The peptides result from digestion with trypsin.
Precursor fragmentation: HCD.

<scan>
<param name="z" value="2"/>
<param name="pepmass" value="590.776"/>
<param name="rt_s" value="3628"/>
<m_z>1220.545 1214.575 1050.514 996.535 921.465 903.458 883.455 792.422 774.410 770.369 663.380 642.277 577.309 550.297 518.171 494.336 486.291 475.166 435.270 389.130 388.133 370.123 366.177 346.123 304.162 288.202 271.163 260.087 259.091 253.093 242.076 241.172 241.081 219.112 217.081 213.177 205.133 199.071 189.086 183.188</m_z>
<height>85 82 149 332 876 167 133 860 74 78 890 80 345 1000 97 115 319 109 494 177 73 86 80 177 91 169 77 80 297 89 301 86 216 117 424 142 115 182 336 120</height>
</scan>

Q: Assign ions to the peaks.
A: [(288.202, "y2"), (435.270, "y3"), (550.297, "y4"), (663.380, "y5"), (792.422, "y6"), (921.465, "y7"), (1050.514, "y8"), (260.087, "b2"), (389.130, "b3"), (518.171, "b4"), (774.410, "y6-H2O"), (903.458, "y7-H2O"), (242.076, "b2-H2O"), (241.081, "EE-H2O internal"), (259.091, "EE internal"), (370.123, "EEE-H2O internal"), (388.133, "EEE internal")]

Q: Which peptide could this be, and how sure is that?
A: [Carbamyl]-SEEEIDFLR (confidence 99%)

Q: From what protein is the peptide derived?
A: Eukaryotic translation initiation factor 3 subunit L (EIF3L, Q9Y262), residues 208 to 216.